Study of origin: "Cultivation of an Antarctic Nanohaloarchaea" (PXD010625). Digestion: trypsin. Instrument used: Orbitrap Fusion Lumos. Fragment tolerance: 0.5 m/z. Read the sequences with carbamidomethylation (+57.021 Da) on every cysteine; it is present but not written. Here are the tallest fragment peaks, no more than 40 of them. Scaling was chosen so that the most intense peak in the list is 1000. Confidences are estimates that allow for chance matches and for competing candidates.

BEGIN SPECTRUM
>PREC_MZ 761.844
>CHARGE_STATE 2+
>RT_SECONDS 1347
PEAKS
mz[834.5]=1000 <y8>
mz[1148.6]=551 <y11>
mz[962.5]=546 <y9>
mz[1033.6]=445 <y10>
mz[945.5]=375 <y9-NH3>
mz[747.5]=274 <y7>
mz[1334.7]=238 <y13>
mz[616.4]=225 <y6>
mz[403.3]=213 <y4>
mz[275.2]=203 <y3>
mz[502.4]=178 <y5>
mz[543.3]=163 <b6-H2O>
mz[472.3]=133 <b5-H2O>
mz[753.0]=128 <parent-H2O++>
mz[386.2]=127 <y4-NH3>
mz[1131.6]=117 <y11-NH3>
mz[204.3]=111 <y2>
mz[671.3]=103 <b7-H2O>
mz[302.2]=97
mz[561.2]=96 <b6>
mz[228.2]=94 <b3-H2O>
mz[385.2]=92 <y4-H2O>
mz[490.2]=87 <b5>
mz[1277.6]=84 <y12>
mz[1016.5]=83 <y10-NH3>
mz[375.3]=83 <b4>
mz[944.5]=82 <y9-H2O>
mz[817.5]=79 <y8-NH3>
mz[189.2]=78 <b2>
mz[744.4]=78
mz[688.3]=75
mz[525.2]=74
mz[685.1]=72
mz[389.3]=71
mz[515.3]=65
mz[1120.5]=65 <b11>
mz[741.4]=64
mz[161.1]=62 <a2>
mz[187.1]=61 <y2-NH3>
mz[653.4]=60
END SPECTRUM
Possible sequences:
- TSGEDAQSMNVQAGK, probability 99%
Modified residues: none; Backbone bonds with an ion: 12 of 14; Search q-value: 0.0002; Measured neutral mass: 1521.673 Da